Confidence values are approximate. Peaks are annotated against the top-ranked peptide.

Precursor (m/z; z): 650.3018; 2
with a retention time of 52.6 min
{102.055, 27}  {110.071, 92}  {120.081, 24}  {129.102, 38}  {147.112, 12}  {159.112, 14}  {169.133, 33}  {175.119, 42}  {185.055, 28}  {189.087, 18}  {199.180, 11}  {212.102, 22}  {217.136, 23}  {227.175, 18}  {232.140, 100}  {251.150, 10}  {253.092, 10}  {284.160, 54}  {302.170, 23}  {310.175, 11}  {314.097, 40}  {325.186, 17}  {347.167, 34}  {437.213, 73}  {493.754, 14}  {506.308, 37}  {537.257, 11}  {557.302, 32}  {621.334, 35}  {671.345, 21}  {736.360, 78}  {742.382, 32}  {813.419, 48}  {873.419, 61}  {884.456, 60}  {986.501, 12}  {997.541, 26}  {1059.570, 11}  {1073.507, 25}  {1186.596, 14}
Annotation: 175.119 y1+ | 506.308 y4+ | 621.334 y5+ | 736.360 y6+ | 873.419 y7+ | 437.213 y7++ | 986.501 y8+ | 493.754 y8++ | 185.055 b2+ | 314.097 b3+ | 251.150 LH internal | 253.092 HD internal | 102.055 imm E | 110.071 imm H | 120.081 imm F
Suggested sequence: SN(-17.03)ELHDDFLAR (0.70)
Precursor neutral mass: 1298.589 Da

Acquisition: Derived from Drosophila melanogaster. Peptides were produced with trypsin as the protease. The spectra come from Q Exactive, and fragmentation was by HCD.